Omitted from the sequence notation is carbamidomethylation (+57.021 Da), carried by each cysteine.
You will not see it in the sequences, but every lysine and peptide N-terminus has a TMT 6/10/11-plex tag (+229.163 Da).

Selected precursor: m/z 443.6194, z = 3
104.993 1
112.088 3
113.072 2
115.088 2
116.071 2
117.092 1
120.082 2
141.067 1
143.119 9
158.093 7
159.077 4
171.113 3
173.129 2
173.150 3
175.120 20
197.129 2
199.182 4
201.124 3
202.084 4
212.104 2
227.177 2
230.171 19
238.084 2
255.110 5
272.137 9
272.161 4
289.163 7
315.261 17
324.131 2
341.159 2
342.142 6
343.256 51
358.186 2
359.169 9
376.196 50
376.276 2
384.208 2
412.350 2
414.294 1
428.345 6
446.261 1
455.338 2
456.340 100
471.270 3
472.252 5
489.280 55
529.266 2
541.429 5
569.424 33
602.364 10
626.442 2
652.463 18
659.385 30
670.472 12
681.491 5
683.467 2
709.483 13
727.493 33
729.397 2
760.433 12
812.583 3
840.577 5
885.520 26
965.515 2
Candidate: ILITGLLSNR (0.99)
Formula: C57[13C]4H110N15[15N]O16 | Calculated monoisotopic mass: 1327.8390 Da | Explained intensity: 87% | Order taken from the database: none
Ions assigned:
112.088 imm. R-17
141.067 internal TG-18
143.119 internal GL-28
158.093 y1-17
159.077 internal TG
171.113 internal GL
173.129 internal LS-28
175.120 y1
199.182 internal LI-28
201.124 internal LS
202.084 internal SN
227.177 internal LI
230.171 cleaved tag
272.137 y2-17
272.161 internal ITG
289.163 y2
315.261 a1
343.256 b1
358.186 y3-18
359.169 y3-17
376.196 y3
428.345 a2
456.340 b2
471.270 y4-18
472.252 y4-17
489.280 y4
541.429 a3
569.424 b3
602.364 y5
652.463 b4-18
659.385 y6
670.472 b4
709.483 b5-18
727.493 b5
760.433 y7
812.583 a6
840.577 b6

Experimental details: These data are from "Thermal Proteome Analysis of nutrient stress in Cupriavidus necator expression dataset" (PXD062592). In terms of species, the sample is from Cupriavidus necator H16. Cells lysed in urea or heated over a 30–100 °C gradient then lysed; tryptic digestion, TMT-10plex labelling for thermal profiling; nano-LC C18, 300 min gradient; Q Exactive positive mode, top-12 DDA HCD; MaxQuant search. Sample details: strain: H16; material: cells. Cleavage enzyme: trypsin. The instrument was Q Exactive. Fragment m/z values are singly charged equivalents where a charge could be assigned, and as recorded otherwise.